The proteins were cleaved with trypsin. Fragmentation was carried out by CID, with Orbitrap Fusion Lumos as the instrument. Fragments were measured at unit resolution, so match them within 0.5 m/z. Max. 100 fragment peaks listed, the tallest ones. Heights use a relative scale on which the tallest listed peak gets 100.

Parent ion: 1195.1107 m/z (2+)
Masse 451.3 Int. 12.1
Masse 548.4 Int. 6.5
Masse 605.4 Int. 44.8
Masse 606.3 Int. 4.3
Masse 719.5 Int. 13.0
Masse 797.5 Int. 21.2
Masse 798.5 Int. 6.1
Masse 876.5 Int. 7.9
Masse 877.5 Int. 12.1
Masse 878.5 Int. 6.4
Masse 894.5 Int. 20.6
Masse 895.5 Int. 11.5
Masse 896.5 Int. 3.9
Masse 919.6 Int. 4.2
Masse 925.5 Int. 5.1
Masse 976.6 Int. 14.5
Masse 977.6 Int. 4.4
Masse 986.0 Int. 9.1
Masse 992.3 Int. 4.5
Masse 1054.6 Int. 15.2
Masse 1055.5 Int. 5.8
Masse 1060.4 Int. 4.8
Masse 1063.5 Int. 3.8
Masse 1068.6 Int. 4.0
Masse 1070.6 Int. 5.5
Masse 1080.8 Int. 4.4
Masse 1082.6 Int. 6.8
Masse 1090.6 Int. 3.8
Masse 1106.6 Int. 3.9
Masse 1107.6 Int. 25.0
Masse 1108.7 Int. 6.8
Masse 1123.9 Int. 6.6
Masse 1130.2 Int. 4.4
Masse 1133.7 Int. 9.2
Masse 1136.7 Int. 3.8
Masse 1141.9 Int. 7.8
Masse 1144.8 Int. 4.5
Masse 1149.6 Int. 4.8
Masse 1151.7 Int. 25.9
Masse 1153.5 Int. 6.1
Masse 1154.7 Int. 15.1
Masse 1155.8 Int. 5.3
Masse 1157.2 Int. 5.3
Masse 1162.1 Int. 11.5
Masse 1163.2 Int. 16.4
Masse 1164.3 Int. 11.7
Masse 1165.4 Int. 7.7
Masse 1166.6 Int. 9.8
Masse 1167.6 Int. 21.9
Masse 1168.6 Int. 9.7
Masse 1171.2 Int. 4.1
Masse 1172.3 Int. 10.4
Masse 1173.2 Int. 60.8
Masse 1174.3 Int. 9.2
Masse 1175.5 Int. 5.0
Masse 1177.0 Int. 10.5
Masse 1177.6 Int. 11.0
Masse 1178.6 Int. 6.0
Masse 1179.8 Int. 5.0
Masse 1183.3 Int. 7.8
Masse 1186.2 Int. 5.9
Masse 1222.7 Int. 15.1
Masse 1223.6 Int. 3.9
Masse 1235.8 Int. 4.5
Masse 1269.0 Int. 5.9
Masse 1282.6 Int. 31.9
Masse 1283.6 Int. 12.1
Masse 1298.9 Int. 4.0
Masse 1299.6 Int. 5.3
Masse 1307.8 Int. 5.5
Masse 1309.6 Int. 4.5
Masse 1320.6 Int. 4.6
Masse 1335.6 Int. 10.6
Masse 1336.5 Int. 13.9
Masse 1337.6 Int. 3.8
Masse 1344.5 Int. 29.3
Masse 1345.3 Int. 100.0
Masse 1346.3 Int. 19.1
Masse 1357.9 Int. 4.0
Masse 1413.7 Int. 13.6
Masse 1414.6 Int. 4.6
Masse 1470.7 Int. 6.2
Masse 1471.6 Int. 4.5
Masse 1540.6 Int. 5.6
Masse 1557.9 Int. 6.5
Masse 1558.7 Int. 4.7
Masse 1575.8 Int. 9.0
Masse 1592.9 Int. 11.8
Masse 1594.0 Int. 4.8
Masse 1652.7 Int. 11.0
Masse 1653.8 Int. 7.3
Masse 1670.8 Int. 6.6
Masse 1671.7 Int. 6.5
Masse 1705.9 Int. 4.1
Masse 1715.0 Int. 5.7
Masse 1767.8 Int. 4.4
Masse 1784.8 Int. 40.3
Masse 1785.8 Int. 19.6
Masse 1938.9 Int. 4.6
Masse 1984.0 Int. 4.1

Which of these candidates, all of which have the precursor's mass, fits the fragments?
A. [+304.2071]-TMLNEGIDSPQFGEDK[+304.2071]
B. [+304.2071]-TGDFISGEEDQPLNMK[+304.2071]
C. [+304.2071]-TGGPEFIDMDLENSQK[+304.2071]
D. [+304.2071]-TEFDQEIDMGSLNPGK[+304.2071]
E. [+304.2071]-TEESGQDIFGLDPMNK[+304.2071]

[+304.2071]-TEFDQEIDMGSLNPGK[+304.2071], choice D. Matched b and y ions: 7 for A, 6 for B, 5 for C, 22 for D and 5 for E.

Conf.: firm
What each peak is: {"451.3": "y1", "605.4": "y3", "606.3": "y3 isotope", "719.5": "y4", "797.5": "b4", "798.5": "b4 isotope", "919.6": "y6", "925.5": "b5", "976.6": "y7", "977.6": "y7 isotope", "1054.6": "b6", "1055.5": "b6 isotope", "1090.6": "y8-NH3", "1107.6": "y8", "1108.7": "y8 isotope", "1149.6": "b7-H2O", "1167.6": "b7", "1168.6": "b7 isotope", "1186.2": "prec-H2O 2+", "1222.7": "y9", "1223.6": "y9 isotope", "1282.6": "b8", "1283.6": "b8 isotope", "1335.6": "y10", "1413.7": "b9", "1414.6": "b9 isotope", "1470.7": "b10", "1471.6": "b10 isotope", "1540.6": "b11-NH3", "1557.9": "b11", "1558.7": "b11 isotope", "1575.8": "y12-NH3", "1592.9": "y12", "1594.0": "y12 isotope", "1652.7": "b12-H2O", "1670.8": "b12", "1671.7": "b12 isotope", "1767.8": "b13-NH3", "1784.8": "b13", "1785.8": "b13 isotope", "1938.9": "b15", "1984.0": "y15"}